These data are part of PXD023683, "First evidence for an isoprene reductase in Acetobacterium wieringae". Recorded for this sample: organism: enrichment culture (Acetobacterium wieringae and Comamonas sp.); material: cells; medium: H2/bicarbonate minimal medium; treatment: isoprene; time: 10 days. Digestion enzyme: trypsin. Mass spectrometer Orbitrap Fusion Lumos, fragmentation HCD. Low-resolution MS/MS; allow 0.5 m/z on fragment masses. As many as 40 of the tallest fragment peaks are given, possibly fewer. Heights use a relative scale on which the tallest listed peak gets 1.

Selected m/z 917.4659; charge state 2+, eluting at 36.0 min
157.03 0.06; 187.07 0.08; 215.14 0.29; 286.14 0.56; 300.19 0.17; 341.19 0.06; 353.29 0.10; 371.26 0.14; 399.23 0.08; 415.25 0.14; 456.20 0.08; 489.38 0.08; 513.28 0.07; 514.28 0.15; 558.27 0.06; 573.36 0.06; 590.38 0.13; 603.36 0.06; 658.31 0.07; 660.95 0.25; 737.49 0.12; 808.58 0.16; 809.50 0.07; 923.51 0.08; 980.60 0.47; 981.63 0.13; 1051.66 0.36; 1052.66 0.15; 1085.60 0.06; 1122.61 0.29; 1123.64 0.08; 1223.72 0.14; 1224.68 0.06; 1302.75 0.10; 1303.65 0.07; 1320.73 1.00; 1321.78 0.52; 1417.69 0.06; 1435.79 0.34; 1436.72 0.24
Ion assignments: y14+ at 1320.73 | b3+ at 286.14 | y14+ M+1 at 1321.78 | y10+ at 980.60 | y11+ at 1051.66 | y15+ at 1435.79 | y12+ at 1122.61 | b2+ at 215.14 | y14++ at 660.95 | y15+ M+1 at 1436.72 | y8+ at 808.58 | b5+ at 514.28 | y11+ M+1 at 1052.66 | a4+ at 371.26 | y13+ at 1223.72 | y4-NH3+ at 415.25 | y6+ at 590.38 | y10+ M+1 at 981.63 | y7+ at 737.49 | y14-H2O+ at 1302.75 | y12+ M+1 at 1123.64 | y9+ at 923.51 | y5+ at 489.38 | b4+ at 399.23 | a2+ at 187.07 | y8+ M+1 at 809.50 | y13+ M+1 at 1224.68 | y15-H2O+ at 1417.69 | y6-NH3+ at 573.36 | y13-H2O++ at 603.36
Proposed peptide: VDAIDPTAAGDAFTGTLAK (0.99)
Modifications: none
Elemental formula: C80H128N20O29
Theoretical neutral mass: 1832.9156 Da
Precursor error: +0.9 ppm
Share of listed intensity explained: 89%
Order not shown by the fragments: V1-D2, G15-K19